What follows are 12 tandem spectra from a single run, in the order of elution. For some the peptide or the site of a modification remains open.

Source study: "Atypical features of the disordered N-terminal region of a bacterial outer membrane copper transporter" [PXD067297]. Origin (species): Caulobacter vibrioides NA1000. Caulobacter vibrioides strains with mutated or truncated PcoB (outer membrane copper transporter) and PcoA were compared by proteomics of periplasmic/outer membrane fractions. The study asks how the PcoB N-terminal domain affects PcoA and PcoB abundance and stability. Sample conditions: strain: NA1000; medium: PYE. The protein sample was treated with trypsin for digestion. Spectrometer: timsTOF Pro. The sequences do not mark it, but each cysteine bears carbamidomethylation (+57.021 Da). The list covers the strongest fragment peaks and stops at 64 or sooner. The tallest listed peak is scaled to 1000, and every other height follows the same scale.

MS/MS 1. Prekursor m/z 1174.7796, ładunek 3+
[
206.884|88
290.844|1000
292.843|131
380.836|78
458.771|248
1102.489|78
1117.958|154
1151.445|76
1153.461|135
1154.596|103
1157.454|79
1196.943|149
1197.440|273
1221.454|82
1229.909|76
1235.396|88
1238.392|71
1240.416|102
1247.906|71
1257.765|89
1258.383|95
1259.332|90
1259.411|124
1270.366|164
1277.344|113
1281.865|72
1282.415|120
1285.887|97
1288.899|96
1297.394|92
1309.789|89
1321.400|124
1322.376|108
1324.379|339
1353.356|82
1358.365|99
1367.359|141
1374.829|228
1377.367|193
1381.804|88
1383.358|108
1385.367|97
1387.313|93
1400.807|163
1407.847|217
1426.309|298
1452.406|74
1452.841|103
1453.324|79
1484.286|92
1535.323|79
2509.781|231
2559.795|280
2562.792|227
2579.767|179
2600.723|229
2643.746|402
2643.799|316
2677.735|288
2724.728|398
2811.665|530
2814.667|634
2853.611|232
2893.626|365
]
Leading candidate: unassigned

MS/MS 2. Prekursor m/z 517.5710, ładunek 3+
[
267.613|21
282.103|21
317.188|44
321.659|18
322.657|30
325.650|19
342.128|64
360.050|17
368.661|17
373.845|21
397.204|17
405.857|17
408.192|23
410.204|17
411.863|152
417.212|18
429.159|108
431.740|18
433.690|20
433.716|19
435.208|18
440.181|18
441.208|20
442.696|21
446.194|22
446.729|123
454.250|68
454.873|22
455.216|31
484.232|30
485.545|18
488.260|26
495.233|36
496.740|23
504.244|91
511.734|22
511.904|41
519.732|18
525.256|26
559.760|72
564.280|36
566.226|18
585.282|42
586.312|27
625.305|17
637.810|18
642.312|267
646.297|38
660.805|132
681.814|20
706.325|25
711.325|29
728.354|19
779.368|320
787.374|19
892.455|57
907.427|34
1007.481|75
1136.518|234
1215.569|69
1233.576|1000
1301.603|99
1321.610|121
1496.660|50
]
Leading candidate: no confident match

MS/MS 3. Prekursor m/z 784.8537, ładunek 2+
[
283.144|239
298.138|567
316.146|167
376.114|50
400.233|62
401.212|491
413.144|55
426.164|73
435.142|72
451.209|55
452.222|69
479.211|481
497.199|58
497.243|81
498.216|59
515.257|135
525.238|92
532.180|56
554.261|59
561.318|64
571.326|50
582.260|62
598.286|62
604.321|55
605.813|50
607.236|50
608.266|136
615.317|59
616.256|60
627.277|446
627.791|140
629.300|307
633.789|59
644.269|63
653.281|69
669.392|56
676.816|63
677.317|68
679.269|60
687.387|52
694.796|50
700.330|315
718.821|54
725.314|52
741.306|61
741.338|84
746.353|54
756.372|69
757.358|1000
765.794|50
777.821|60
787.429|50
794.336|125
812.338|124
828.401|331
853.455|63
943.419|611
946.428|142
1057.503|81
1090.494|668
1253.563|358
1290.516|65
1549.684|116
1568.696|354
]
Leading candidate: unassigned

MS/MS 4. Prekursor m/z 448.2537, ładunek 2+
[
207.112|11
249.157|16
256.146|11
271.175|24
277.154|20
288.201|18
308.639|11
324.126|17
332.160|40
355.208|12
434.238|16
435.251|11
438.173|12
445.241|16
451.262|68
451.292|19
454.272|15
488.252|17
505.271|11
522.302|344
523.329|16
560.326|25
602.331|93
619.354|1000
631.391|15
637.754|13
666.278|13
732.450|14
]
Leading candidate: no confident match

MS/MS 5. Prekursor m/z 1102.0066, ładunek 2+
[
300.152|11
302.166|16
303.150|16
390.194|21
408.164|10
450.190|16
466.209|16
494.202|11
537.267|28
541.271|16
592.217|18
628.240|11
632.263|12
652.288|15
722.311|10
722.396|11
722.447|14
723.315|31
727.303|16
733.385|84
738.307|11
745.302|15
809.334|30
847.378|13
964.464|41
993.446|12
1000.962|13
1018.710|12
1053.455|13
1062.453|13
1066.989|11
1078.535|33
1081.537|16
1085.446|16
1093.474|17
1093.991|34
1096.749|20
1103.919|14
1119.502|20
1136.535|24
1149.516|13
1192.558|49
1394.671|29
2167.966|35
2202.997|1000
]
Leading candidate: not identified

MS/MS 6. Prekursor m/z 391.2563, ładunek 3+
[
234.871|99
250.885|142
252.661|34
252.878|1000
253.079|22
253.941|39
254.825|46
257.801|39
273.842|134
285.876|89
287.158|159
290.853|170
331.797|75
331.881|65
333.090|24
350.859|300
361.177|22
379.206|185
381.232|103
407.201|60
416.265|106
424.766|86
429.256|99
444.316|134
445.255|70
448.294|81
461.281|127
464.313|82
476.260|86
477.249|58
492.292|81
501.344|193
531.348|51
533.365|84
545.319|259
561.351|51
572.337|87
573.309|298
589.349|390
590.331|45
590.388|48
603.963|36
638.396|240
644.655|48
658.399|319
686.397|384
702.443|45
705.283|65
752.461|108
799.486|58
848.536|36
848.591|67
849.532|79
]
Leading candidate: LIPPLHGALLK (90%)
Mods: none
Elemental formula: C57H98N14O12
Cleavages seen: 5 of 10
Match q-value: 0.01
Organism: Caulobacter vibrioides
Annotated peaks: 416.265 y(8)-17^2, 424.766 y(8)^2, 444.316 y(4), 501.344 y(5), 638.396 y(6), 799.486 b(8), 848.536 y(8)

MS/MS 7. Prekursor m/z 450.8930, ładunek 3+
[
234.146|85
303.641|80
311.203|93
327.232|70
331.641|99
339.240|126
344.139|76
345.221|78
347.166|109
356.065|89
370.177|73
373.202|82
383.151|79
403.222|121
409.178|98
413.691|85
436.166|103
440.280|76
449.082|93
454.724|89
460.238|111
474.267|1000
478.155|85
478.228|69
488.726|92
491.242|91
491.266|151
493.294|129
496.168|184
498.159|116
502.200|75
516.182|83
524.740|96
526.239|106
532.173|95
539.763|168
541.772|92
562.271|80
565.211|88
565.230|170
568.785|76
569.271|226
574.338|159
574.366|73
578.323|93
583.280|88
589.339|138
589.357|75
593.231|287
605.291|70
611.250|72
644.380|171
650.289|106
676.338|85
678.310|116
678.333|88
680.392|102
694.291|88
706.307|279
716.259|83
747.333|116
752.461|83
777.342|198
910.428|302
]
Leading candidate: unassigned

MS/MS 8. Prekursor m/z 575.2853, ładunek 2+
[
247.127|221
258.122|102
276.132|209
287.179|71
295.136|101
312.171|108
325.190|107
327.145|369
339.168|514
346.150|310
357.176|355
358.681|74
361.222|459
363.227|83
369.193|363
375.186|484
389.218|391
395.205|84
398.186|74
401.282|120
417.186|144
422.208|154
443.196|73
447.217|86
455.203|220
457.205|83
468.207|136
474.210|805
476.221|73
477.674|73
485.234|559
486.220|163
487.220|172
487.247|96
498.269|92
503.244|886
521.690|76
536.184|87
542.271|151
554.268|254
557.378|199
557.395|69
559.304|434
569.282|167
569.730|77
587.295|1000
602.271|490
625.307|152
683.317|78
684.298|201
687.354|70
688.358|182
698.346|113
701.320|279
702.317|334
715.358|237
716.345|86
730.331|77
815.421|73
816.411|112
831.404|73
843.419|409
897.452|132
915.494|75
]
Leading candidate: not identified

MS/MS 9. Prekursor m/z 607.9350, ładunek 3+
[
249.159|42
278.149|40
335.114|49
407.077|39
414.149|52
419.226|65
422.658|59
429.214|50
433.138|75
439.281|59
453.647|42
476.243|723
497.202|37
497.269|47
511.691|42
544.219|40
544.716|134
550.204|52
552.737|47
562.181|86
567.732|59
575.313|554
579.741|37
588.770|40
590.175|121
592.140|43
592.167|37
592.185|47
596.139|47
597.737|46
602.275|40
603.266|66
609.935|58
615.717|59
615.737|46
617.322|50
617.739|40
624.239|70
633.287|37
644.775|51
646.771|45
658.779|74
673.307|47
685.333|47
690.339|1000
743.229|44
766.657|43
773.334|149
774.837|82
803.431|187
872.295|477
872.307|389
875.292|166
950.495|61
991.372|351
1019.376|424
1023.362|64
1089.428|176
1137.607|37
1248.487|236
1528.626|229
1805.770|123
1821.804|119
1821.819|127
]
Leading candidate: no peptide assigned

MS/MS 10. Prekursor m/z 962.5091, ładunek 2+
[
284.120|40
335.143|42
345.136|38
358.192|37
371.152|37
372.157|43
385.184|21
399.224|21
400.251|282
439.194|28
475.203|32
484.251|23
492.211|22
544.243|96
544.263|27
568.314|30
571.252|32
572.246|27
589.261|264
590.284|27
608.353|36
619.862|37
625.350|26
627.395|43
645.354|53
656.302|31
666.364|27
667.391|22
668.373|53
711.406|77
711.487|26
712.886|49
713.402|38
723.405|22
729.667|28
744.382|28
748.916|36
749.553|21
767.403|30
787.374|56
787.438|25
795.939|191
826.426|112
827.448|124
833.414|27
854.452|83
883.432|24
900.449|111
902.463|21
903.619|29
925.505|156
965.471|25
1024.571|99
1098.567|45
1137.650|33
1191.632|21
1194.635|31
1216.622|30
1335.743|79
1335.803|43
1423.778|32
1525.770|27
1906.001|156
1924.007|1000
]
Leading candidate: FADPASPTLVVDPVDPGVK (99%)
Mods: none
Elemental formula: C88H138N20O28
Cleavages seen: 9 of 18
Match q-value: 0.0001
Organism: Caulobacter vibrioides
Annotated peaks: 399.224 internal SPTL, 400.251 y(4), 571.252 b(6)-18, 589.261 b(6), 619.862 y(12)^2, 668.373 y(13)^2, 711.406 y(7), 787.374 b(8), 787.438 y(16)-17^2, 795.939 y(16)^2, 826.426 y(8), 900.449 b(9), 925.505 y(9), 1024.571 y(10), 1098.567 b(11), 1137.650 y(11), 1335.743 y(13), 1924.007 prec

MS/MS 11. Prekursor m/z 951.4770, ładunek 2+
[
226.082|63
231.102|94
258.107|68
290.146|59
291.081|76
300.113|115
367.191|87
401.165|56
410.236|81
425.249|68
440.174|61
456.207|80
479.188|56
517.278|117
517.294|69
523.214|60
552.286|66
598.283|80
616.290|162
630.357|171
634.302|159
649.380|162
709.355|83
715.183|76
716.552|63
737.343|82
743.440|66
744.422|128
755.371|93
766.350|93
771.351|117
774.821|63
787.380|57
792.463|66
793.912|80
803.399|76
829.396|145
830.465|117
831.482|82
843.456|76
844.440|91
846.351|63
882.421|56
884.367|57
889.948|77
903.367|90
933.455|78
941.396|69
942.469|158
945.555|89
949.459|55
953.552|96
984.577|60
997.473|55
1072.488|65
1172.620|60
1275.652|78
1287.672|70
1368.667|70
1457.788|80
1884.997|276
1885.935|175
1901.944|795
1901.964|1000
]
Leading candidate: no confident match

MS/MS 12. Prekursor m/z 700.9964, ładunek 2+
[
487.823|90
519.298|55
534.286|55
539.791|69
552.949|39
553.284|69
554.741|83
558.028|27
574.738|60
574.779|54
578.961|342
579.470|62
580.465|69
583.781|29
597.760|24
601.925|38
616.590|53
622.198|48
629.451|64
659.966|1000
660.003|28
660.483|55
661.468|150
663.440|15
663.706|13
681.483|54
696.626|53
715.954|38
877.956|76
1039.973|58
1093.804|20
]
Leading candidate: none found